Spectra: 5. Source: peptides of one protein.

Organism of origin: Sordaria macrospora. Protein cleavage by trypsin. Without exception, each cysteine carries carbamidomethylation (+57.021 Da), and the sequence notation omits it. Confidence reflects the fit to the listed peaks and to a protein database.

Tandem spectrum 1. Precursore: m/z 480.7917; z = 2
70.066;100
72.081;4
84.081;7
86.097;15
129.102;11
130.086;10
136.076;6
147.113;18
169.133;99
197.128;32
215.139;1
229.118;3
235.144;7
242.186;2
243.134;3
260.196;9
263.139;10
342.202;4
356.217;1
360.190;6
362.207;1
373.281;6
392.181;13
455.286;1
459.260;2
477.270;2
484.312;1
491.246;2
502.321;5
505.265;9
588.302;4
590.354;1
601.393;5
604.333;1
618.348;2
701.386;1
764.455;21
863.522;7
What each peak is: y1 +K = 147.113, y2 +L = 260.196, y3 +L = 373.281, y4 +E = 502.321, y5 +V = 601.393, y6 +Y = 764.455, y7 +V = 863.522, b2 +PV = 197.128, b3 +Y = 360.190, b4 +V = 459.260, b5 +E = 588.302, b6 +L = 701.386, y1-H2O = 129.102, y1-NH3 = 130.086, y2-H2O = 242.186, y4-H2O = 484.312, a2 = 169.133, internal EL-CO = 215.139, internal VE = 229.118, internal VY-CO = 235.144, internal EL = 243.134, internal VY = 263.139, internal VEL = 342.202, internal ELL = 356.217, internal VYV = 362.207, internal YVE = 392.181, internal VELL = 455.286, internal VYVE = 491.246, internal YVEL = 505.265, immonium P = 70.066, immonium V = 72.081, immonium K-NH3 = 84.081, immonium L/I = 86.097, immonium Y = 136.076
Leading candidate: PVYVELLK
Confidence: 0.99
Lower-ranked matches: none close

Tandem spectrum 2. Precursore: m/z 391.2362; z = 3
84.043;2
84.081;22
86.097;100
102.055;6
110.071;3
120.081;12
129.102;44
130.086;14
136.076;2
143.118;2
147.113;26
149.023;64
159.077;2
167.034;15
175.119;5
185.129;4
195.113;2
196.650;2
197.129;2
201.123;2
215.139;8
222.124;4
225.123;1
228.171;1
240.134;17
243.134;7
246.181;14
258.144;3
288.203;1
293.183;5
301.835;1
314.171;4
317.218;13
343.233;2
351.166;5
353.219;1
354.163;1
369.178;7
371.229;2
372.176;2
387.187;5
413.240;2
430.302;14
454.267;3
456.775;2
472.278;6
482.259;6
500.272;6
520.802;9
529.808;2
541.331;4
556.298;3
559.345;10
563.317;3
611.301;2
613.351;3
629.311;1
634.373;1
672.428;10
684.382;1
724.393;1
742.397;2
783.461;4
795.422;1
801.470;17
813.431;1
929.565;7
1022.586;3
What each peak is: y1 +K = 147.113, y2 +V = 246.181, y3 +A = 317.218, y4 +L = 430.302, y5 +E = 559.345, y6 +I = 672.428, y7 +E = 801.470, y8 +K = 929.565, y9 2+ +E = 529.808, b2 +IE = 243.134, b3 +K = 371.229, b4 +E = 500.272, b5 +I = 613.351, b6 +E = 742.397, y1-H2O = 129.102, y1-NH3 = 130.086, y2-H2O = 228.171, y5-H2O = 541.331, y7-H2O = 783.461, y8-NH3 2+ = 456.775, y9-H2O 2+ = 520.802, b2-H2O = 225.123, b3-H2O = 353.219, b4-H2O = 482.259, b6-H2O = 724.393, a2 = 215.139, a3 = 343.233, a4 = 472.278, internal LA = 185.129, internal EK-H2O = 240.134, internal EK = 258.144, internal ELA = 314.171, internal EIE-H2O = 354.163, internal EKE-H2O = 369.178, internal EIE = 372.176, internal EKE = 387.187, internal ELAV = 413.240, immonium K-NH3 = 84.081, immonium L/I = 86.097, immonium E = 102.055
Leading candidate: IEKEIELAVK
Confidence: 0.99
Lower-ranked matches: none close

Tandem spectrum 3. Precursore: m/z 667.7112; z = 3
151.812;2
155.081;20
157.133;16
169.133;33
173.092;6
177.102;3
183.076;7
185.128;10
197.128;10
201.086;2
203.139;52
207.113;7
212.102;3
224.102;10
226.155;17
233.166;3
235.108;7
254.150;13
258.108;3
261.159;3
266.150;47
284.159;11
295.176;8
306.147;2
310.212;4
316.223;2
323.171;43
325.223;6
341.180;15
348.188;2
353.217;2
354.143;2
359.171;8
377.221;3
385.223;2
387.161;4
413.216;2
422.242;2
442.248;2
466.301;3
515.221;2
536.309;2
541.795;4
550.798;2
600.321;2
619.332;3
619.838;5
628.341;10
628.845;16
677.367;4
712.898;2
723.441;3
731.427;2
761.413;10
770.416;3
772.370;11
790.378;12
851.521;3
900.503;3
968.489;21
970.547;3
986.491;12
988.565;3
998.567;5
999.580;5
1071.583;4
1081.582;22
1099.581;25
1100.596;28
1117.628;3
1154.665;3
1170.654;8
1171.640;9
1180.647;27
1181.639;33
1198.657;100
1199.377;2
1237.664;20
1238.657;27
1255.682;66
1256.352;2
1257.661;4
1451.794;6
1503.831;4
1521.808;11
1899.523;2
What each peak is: y2 +AL = 203.139, y3 +L = 316.223, b2 +EA = 201.086, b3 +G = 258.108, b7 = 790.378, b9 +PV = 986.491, b10 +L = 1099.581, b11 +V = 1198.657, b12 +G = 1255.682, b12 2+ = 628.341, b14 +PV = 1451.794, y2-H2O = 185.128, b2-H2O = 183.076, b4-H2O = 387.161, b5-H2O = 515.221, b7-H2O = 772.370, b9-H2O = 968.489, b10-H2O = 1081.582, b11-H2O = 1180.647, b11-NH3 = 1181.639, b12-H2O = 1237.664, b12-NH3 = 1238.657, b12-H2O 2+ = 619.332, b12-NH3 2+ = 619.838, b15-NH3 = 1521.808, b15-NH3 2+ = 761.413, a2 = 173.092, a11 = 1170.654, internal GP = 155.081, internal PV-CO = 169.133, internal PV = 197.128, internal SF-CO = 207.113, internal FL-CO = 233.166, internal SF = 235.108, internal VGP = 254.150, internal FL = 261.159, internal PVS-H2O = 266.150, internal PVS = 284.159, internal PVL = 310.212, internal GPVS = 341.180, internal SFL = 348.188, internal VGPV = 353.217, internal PVLVG = 466.301
Leading candidate: EAGFQTRPVLVGPVSFLAL
Confidence: 0.99
Lower-ranked matches: none close

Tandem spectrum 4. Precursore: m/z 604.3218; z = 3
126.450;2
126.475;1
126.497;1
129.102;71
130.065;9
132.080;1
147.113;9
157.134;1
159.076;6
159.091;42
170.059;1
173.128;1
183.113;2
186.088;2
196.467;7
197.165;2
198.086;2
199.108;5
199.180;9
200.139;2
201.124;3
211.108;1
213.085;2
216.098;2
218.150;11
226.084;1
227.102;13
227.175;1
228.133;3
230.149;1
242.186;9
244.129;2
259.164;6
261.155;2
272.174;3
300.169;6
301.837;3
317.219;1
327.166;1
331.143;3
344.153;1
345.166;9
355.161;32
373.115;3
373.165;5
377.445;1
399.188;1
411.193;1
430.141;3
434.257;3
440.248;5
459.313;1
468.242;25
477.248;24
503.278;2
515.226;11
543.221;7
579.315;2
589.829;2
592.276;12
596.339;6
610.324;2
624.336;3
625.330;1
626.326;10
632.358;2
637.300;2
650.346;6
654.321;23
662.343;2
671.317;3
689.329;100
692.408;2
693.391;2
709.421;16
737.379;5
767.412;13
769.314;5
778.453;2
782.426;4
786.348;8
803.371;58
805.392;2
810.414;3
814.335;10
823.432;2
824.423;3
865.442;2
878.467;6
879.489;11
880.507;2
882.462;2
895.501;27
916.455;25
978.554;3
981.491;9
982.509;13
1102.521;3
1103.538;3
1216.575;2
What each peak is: y1 +K = 147.113, y3 +GL = 317.219, y4 +C = 477.248, y5 +D = 592.276, y6 +P = 689.329, y6 2+ = 345.166, y7 +N = 803.371, y8 +I = 916.455, b2 +LK = 242.186, b5 +PEQ = 596.339, b6 +L = 709.421, b7 +W = 895.501, y1-H2O = 129.102, y6-H2O = 671.317, y7-NH3 = 786.348, b5-NH3 = 579.315, b7-NH3 = 878.467, internal PE-CO = 199.108, internal IN-CO = 200.139, internal PD = 213.085, internal PE = 227.102, internal IN = 228.133, internal LW-CO = 272.174, internal LW = 300.169, internal CGL = 331.143, internal PEQ = 355.161, internal PDC = 373.115, internal PDCG = 430.141, internal PEQL = 468.242, internal PDCGL = 543.221, internal PEQLW = 654.321, internal PEQLWI = 767.412, immonium W = 159.091
Leading candidate: LKPEQLWINPDCGLK
Confidence: 0.99
Lower-ranked matches: none close

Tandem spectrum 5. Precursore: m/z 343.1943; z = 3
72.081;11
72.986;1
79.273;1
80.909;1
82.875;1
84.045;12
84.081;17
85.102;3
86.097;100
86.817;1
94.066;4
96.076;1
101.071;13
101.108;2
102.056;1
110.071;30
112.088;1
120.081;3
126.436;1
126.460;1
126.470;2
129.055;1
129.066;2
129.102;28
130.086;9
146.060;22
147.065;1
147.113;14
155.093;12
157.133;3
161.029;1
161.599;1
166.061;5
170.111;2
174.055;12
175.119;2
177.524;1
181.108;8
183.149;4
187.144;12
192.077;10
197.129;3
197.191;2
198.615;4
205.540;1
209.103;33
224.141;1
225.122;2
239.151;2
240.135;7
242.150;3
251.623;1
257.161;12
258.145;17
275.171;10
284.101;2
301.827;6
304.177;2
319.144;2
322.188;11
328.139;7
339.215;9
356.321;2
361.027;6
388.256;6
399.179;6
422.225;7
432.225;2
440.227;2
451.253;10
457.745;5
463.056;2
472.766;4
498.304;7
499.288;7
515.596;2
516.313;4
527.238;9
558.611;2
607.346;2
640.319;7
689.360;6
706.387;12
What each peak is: y1 +K = 147.113, y2 +Q = 275.171, y3 +I = 388.256, y4 +Q = 516.313, y5 +W(+3.99) = 706.387, y6 2+ +H = 422.225, y7 2+ +A = 457.745, b3 +LAH = 322.188, b3 2+ = 161.599, b5 +W(+3.99)Q = 640.319, y1-H2O = 129.102, y1-NH3 = 130.086, y2-H2O = 257.161, y2-NH3 = 258.145, y4-H2O = 498.304, y4-NH3 = 499.288, y5-NH3 = 689.360, b3-H2O = 304.177, b7-H2O 2+ = 432.225, a2 = 157.133, internal AH-CO = 181.108, internal AH = 209.103, internal QI = 242.150, internal HW(+3.99) = 328.139, internal AHW(+3.99) = 399.179, internal AHW(+3.99)Q = 527.238, immonium Q-NH3 = 84.045, immonium K-NH3 = 84.081, immonium L/I = 86.097, immonium Q = 101.071, immonium K = 101.108, immonium H = 110.071
Leading candidate: LAHW(+3.99)QIQK
Confidence: 0.90
Lower-ranked matches: none close

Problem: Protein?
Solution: 5-methyltetrahydropteroyltriglutamate--homocysteine S-methyltransferase (SMACR_05345, A0A8S8ZWH3).

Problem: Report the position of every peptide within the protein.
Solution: LAHWQIQK (44-51), EAGFQTRPVLVGPVSFLAL (151-169), PVYVELLK (189-196), IEKEIELAVK (471-480), LKPEQLWINPDCGLK (726-740).

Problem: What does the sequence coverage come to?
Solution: The peptides include 60 of the 769 residues of the protein (8%).